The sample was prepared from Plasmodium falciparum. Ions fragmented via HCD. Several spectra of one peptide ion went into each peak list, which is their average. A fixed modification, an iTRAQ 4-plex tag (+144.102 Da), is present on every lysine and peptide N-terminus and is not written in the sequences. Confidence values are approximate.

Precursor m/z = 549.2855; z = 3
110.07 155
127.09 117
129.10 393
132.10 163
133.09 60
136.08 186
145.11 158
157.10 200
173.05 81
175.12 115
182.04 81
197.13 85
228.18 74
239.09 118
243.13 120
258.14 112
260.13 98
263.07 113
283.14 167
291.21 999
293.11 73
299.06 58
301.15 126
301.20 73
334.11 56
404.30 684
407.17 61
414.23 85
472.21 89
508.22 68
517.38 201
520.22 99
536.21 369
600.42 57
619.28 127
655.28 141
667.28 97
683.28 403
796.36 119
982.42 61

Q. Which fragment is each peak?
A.
291.21	y1 +K
404.30	y2 +L
517.38	y3 +L
260.13	b1 +D
407.17	b2 +M(ox)
536.21	b3 +E
683.28	b4 +F
796.36	b5 +I
982.42	b7 +AD
600.42	y4-CH4SO
472.21	b3-CH4SO
619.28	b4-CH4SO
508.22	a3
655.28	a4
263.07	int(DM(ox))
334.11	int(ADM(ox))
145.11	intact tag

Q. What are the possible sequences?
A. DM(ox)EFIADM(ox)LLK
Estimated probability: 99%

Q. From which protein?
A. Serine hydroxymethyltransferase (SHMT, Q8I566), residues 386 to 396.